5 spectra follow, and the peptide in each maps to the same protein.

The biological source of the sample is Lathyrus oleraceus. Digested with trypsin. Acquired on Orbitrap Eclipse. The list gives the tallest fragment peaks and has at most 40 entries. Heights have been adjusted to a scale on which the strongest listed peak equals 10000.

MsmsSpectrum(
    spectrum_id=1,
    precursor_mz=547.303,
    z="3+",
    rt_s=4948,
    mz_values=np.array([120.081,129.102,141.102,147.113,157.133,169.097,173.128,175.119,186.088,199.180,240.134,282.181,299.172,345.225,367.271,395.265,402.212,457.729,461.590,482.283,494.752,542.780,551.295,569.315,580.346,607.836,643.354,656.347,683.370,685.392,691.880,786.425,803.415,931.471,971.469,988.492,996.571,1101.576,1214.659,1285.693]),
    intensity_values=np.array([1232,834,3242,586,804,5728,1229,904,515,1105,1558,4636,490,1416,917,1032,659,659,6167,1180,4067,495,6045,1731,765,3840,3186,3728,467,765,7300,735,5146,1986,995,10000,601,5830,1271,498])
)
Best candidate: GSIPAILGQFSSHGLR
Posterior probability: 99%
Interpreted peaks: 120.08: immonium F | 141.10: internal-PA-CO | 169.10: internal-PA | 175.12: y(1) | 186.09: internal-GQ | 240.13: b(3)-H2O | 282.18: internal-IPA | 299.17: internal-LGQ | 345.23: y(3) | 395.27: internal-IPAI | 402.21: y(7)²⁺ | 457.73: y(8)-NH3²⁺ | 461.59: y(13)³⁺ | 482.28: y(4) | 494.75: y(9)²⁺ | 542.78: y(10)-NH3²⁺ | 551.30: y(10)²⁺ | 569.32: y(5) | 580.35: internal-PAILGQ | 607.84: y(11)²⁺ | 643.35: y(12)²⁺ | 656.35: y(6) | 683.37: y(13)-NH3²⁺ | 691.88: y(13)²⁺ | 803.42: y(7) | 931.47: y(8) | 971.47: y(9)-NH3 | 988.49: y(9) | 1101.58: y(10) | 1214.66: y(11) | 1285.69: y(12)

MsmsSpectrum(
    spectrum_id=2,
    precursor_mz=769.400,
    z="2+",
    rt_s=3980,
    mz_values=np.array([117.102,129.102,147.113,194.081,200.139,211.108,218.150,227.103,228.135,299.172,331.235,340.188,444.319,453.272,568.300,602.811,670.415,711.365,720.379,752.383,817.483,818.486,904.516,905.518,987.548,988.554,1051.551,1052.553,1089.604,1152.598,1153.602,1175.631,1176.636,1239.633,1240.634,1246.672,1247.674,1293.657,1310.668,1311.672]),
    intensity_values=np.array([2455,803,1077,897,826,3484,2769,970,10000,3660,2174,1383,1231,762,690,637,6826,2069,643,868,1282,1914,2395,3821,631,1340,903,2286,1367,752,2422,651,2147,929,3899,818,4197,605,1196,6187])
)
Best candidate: VQASTM(ox)SFPEIIAK
Posterior probability: 99%
Interpreted peaks: 129.10: y(1)-H2O | 147.11: y(1) | 200.14: a(2) | 211.11: b(2)-NH3 | 218.15: y(2) | 227.10: internal-PE | 228.14: b(2) | 299.17: b(3) | 331.24: y(3) | 340.19: internal-PEI | 444.32: y(4) | 453.27: internal-PEII | 670.42: y(6) | 817.48: y(7) | 904.52: y(8) | 987.55: y(9)-CH4SO | 1051.55: y(9) | 1152.60: y(10) | 1175.63: y(11)-CH4SO | 1239.63: y(11) | 1246.67: y(12)-CH4SO | 1310.67: y(12)

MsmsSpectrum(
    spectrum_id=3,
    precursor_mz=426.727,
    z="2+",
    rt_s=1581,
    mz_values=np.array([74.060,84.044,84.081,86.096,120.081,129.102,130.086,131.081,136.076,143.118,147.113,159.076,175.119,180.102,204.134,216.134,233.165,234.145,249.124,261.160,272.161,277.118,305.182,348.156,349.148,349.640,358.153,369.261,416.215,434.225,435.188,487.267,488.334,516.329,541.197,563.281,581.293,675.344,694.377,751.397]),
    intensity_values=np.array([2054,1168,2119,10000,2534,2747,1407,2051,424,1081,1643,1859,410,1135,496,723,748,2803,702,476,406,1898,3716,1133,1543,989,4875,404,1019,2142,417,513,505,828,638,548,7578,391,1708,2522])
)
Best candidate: TGIFEASK
Posterior probability: 99%
Interpreted peaks: 74.06: a(1) | 84.04: immonium E-H2O | 84.08: immonium K-NH3 | 86.10: immonium L/I | 120.08: immonium F | 129.10: y(1)-H2O | 130.09: y(1)-NH3 | 131.08: a(2) | 147.11: y(1) | 159.08: b(2) | 216.13: y(2)-H2O | 233.17: internal-IF-CO | 234.15: y(2) | 249.12: internal-FE-CO | 261.16: internal-IF | 272.16: b(3) | 277.12: internal-FE | 305.18: y(3) | 348.16: internal-FEA | 416.22: y(4)-H2O | 434.23: y(4) | 435.19: internal-FEAS | 563.28: y(5)-H2O | 581.29: y(5) | 694.38: y(6) | 751.40: y(7)

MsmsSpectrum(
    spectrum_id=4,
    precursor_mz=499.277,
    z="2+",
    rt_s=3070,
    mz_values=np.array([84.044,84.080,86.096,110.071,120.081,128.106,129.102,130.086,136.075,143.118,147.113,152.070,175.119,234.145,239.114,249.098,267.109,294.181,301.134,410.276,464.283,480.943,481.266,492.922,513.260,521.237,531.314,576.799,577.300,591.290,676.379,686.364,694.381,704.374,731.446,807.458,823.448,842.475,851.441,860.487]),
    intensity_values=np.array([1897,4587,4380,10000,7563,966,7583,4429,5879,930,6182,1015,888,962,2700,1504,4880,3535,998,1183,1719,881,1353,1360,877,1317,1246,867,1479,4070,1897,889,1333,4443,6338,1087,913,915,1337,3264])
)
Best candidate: HEGPLGLFK
Posterior probability: 99%
Interpreted peaks: 84.04: immonium E-H2O | 84.08: immonium K-NH3 | 86.10: immonium L/I | 110.07: immonium H | 120.08: immonium F | 129.10: y(1)-H2O | 130.09: y(1)-NH3 | 147.11: y(1) | 239.11: a(2) | 249.10: b(2)-H2O | 267.11: b(2) | 294.18: y(2) | 464.28: y(4) | 591.29: b(6) | 676.38: a(7) | 686.36: b(7)-H2O | 704.37: b(7) | 731.45: y(7) | 823.45: a(8) | 842.48: y(8)-H2O | 851.44: b(8) | 860.49: y(8)

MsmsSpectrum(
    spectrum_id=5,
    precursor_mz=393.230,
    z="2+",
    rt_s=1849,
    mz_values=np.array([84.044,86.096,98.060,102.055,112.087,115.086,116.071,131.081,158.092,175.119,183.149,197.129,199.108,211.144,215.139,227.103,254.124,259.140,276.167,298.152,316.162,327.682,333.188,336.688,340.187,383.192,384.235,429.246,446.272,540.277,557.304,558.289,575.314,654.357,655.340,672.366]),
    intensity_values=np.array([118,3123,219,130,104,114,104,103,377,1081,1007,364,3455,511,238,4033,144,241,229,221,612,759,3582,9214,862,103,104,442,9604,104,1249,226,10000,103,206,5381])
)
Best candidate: LPEIGTR
Posterior probability: 99%
Interpreted peaks: 84.04: immonium E-H2O | 86.10: immonium L/I | 102.06: immonium E | 112.09: immonium R-NH3 | 158.09: y(1)-NH3 | 175.12: y(1) | 183.15: a(2) | 199.11: internal-PE-CO | 211.14: b(2) | 227.10: internal-PE | 259.14: y(2)-NH3 | 276.17: y(2) | 316.16: y(3)-NH3 | 327.68: y(6)-H2O²⁺ | 333.19: y(3) | 336.69: y(6)²⁺ | 340.19: b(3) | 429.25: y(4)-NH3 | 446.27: y(4) | 557.30: y(5)-H2O | 558.29: y(5)-NH3 | 575.31: y(5) | 654.36: y(6)-H2O | 655.34: y(6)-NH3 | 672.37: y(6)

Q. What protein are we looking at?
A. EF-hand domain-containing protein (KIW84_065015, A0A9D4WFK9, Pisum sativum).

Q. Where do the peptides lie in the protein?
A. VQASTMSFPEIIAK (552-565), LPEIGTR (566-572), GSIPAILGQFSSHGLR (577-592), TGIFEASK (593-600), HEGPLGLFK (752-760).

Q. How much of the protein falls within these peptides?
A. The sequence coverage is 54 of 799 residues, equal to 7%.